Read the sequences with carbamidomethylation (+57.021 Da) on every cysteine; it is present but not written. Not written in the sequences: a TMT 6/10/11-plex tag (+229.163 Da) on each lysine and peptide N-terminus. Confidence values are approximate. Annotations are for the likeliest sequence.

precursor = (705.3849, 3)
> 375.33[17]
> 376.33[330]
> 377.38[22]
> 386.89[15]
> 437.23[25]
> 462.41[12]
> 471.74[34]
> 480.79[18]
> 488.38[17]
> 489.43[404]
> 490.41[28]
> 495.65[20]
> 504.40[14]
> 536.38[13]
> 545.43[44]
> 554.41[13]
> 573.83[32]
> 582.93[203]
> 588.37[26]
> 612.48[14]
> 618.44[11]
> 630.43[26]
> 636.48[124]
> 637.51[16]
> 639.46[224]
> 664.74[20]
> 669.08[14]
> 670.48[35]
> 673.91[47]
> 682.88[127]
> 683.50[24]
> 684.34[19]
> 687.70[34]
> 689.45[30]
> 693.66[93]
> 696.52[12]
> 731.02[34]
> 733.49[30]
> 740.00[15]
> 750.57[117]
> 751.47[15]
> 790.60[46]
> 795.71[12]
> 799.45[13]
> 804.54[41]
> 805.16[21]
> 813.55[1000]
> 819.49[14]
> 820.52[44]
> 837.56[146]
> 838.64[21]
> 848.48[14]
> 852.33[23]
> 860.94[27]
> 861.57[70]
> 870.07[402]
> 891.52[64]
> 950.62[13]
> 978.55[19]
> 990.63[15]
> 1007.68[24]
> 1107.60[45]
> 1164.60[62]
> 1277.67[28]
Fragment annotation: 376.33 -> y1 +K | 489.43 -> y2 +L | 636.48 -> y3 +F | 750.57 -> y4 +N | 837.56 -> y5 +S | 1007.68 -> y7 +GL | 588.37 -> b4 | 689.45 -> b5 +T | 790.60 -> b6 +T | 891.52 -> b7 +T | 978.55 -> b8 +S | 1107.60 -> b9 +E | 1164.60 -> b10 +G | 582.93 -> b10^2+ | 1277.67 -> b11 +L | 639.46 -> b11^2+ | 682.88 -> b12^2+ +S | 813.55 -> b14^2+ +NF | 870.07 -> b15^2+ +L | 733.49 -> y4-NH3 | 820.52 -> y5-NH3 | 545.43 -> b9-H2O^2+ | 573.83 -> b10-H2O^2+ | 630.43 -> b11-H2O^2+ | 673.91 -> b12-H2O^2+ | 731.02 -> b13-H2O^2+ | 804.54 -> b14-H2O^2+ | 860.94 -> b15-H2O^2+ | 377.38 -> y1 M+1 | 490.41 -> y2 M+1 | 637.51 -> y3 M+1 | 751.47 -> y4 M+1 | 838.64 -> y5 M+1
Match: AASETTTSEGLSNFLK
Match probability: 0.99
Other candidates: none close
Chemical formula: C86[13C]8H154N20[15N]2O32 | Calculated mass: 2113.1309 Da | Precursor error: +1.0 ppm | Explained intensity: 85% | Cleavages seen: 12 of 15 | Source protein: KAT8 regulatory NSL complex subunit 1 (KANSL1, Q7Z3B3) | Protein's organism: Homo sapiens | Precursor neutral mass: 2113.133 Da | Order not shown by the fragments: A1-E4

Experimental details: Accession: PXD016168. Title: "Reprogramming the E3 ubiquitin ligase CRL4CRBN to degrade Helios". Source species: Homo sapiens. Sample details: run type: fraction series; strain: Jurkat; material: cells; health: T-cell acute lymphoblastic leukemia cell line; time: 4 hours; tmt channels: vehicle (DMSO) x3, ALV1 1 µM, ALV2 1 µM; fraction: 10. Digested with trypsin. Acquisition: CID on Orbitrap Fusion Lumos. MS2 resolution: low (0.5 m/z tolerance).